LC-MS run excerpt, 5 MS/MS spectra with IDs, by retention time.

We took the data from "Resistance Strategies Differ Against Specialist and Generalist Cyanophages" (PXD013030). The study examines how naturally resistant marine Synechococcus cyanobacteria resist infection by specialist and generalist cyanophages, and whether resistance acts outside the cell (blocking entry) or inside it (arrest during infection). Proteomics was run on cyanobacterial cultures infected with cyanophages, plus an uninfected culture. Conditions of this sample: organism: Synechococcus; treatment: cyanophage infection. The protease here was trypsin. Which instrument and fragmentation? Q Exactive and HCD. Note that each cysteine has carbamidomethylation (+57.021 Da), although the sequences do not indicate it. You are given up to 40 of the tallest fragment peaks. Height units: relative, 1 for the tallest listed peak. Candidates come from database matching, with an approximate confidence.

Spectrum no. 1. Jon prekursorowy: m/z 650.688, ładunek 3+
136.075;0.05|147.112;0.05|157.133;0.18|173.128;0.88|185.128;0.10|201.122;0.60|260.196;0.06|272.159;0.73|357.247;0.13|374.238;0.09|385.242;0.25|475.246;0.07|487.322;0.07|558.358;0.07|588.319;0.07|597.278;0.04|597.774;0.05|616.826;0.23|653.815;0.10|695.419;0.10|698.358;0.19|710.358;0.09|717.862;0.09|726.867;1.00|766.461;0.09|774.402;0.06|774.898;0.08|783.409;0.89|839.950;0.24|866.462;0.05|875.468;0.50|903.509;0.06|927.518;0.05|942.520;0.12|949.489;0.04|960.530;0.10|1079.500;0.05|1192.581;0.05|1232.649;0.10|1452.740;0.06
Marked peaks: y(1) 147.112, y(2) 260.196, y(3) 374.238, y(4) 487.322, y(5) 558.358, y(6) 695.419, y(7) 766.461, y(8) 903.509, y(9) 960.530, y(11) 2+ 588.319, y(12) 1232.649, y(12) 2+ 616.826, y(13) 2+ 698.358, y(14) 1452.740, y(14) 2+ 726.867, y(15) 2+ 783.409, y(16) 2+ 839.950, y(17) 2+ 875.468, b(2) 201.122, b(3) 272.159, b(4) 385.242, y(14)-H2O 2+ 717.862, y(15)-H2O 2+ 774.402, y(15)-NH3 2+ 774.898, y(17)-H2O 2+ 866.462, a(2) 173.128, a(4) 357.247, internal-AI-CO 157.133, internal-AI 185.128, imm. Y 136.075
Proposed sequence: TVAIIGYGSQGHAHALNLK
Match probability: 99%
Lower-ranked matches: nothing close
Formula: C87H140N26O25; Cleavages seen: 16 of 18; Observed mass: 1949.042 Da

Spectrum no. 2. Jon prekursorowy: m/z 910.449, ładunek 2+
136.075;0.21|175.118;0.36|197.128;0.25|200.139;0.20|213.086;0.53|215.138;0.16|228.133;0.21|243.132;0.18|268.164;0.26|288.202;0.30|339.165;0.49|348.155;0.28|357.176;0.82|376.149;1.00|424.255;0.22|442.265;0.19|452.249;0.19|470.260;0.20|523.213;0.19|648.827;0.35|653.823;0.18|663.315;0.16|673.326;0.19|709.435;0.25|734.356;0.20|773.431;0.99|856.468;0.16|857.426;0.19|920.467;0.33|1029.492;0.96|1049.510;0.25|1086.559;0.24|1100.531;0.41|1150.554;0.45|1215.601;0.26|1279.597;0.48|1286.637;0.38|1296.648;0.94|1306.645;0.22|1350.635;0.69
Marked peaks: y(1) 175.118, y(2) 288.202, y(7) 773.431, y(8) 920.467, y(9) 1049.510, y(10) 1150.554, y(11) 1279.597, y(12) 1350.635, b(2) 243.132, b(3) 357.176, b(4) 470.260, y(7)-CH4SO 709.435, y(8)-CH4SO 856.468, y(10)-CH4SO 1086.559, y(11)-CH4SO 1215.601, y(12)-CH4SO 1286.637, b(3)-H2O 339.165, b(4)-H2O 452.249, a(2) 215.138, a(4) 442.265, internal-LN-CO 200.139, internal-LN 228.133, internal-PGL 268.164
Proposed sequence: ELNIAETEM[Oxidation]PGLM[Oxidation]ALR
Match probability: 98%
Lower-ranked matches: nothing close
Formula: C76H130N20O27S2; Cleavages seen: 10 of 15; Observed mass: 1818.883 Da

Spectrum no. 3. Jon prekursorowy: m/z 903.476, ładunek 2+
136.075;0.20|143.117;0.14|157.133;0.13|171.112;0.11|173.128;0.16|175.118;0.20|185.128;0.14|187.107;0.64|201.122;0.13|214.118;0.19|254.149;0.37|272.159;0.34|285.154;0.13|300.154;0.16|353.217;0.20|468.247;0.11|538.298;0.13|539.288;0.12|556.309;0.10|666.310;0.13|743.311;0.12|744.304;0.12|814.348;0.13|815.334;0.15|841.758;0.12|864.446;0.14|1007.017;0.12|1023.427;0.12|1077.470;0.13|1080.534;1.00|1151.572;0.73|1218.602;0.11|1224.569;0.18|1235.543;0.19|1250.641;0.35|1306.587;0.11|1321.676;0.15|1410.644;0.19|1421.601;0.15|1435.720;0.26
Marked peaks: y(6) 666.310, y(10) 1080.534, y(11) 1151.572, y(12) 1250.641, y(13) 1321.676, y(14) 1435.720, b(2) 171.112, b(3) 272.159, b(6) 556.309, b(3)-H2O 254.149, b(4)-H2O 353.217, b(5)-NH3 468.247, b(6)-H2O 538.298, a(2) 143.117, internal-IA-CO 157.133, internal-TV-CO 173.128, internal-IA 185.128, internal-TV 201.122, internal-VN 214.118, internal-VNA 285.154
Proposed sequence: GITVNAVAPGFIATDMTK
Match probability: 90%
Lower-ranked matches: nothing close
Formula: C80H132N20O25S; Cleavages seen: 8 of 17; Observed mass: 1804.937 Da

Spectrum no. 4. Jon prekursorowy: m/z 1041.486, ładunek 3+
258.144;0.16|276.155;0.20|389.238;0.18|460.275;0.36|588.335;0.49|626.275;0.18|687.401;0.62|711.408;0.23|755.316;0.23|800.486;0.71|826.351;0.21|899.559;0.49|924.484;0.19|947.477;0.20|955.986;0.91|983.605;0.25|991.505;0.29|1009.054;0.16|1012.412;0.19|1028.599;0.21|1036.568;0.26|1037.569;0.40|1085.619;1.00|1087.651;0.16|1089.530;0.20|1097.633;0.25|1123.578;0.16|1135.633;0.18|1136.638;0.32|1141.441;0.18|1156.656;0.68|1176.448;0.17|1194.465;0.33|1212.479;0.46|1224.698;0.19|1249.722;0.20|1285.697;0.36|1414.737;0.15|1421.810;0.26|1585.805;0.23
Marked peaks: y(2) 276.155, y(3) 389.238, y(4) 460.275, y(5) 588.335, y(6) 687.401, y(7) 800.486, y(8) 899.559, y(9) 1028.599, y(10) 1085.619, y(11) 1156.656, y(12) 1285.697, y(13) 1414.737, y(15) 1585.805, y(18) 2+ 955.986, y(19) 2+ 991.505, b(12) 1141.441, b(13) 1212.479, y(2)-H2O 258.144, y(18)-NH3 2+ 947.477, b(13)-H2O 1194.465, internal-PDLGNE 626.275
Proposed sequence: GM[Oxidation]STSVGDEGGFAPDLGNEEAGEVLVQAIEK
Match probability: 99%
Lower-ranked matches: nothing close
Formula: C131H208N34O52S; Cleavages seen: 15 of 30; Observed mass: 3121.436 Da

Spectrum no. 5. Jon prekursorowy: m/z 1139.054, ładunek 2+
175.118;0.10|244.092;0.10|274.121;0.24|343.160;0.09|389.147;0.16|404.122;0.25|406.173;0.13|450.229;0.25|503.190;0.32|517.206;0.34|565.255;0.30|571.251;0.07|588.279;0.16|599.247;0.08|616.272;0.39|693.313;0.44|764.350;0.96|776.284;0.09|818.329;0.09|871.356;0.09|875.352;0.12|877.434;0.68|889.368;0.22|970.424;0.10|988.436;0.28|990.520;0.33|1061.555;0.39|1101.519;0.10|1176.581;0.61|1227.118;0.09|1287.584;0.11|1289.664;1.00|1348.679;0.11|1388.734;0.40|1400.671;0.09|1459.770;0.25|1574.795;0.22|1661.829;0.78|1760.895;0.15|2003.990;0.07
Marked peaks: y(1) 175.118, y(4) 450.229, y(5) 565.255, y(6) 693.313, y(7) 764.350, y(8) 877.434, y(9) 990.520, y(10) 1061.555, y(11) 1176.581, y(12) 1289.664, y(13) 1388.734, y(14) 1459.770, y(15) 1574.795, y(16) 1661.829, y(17) 1760.895, y(19) 2003.990, b(2) 274.121, b(3) 389.147, b(4) 517.206, b(5) 616.272, b(7) 818.329, b(8) 889.368, b(9) 988.436, b(10) 1101.519, b(12) 1287.584, b(13) 1400.671, b(5)-NH3 599.247, b(8)-H2O 871.356, b(9)-H2O 970.424, a(5) 588.279, internal-DQ 244.092, internal-DQV 343.160, internal-CDQ 404.122, internal-CDQV 503.190
Proposed sequence: ICDQVSDAVLDALLAQDSTSR
Match probability: 99%
Lower-ranked matches: nothing close
Formula: C93H157N27O37S; Cleavages seen: 17 of 20; Observed mass: 2276.093 Da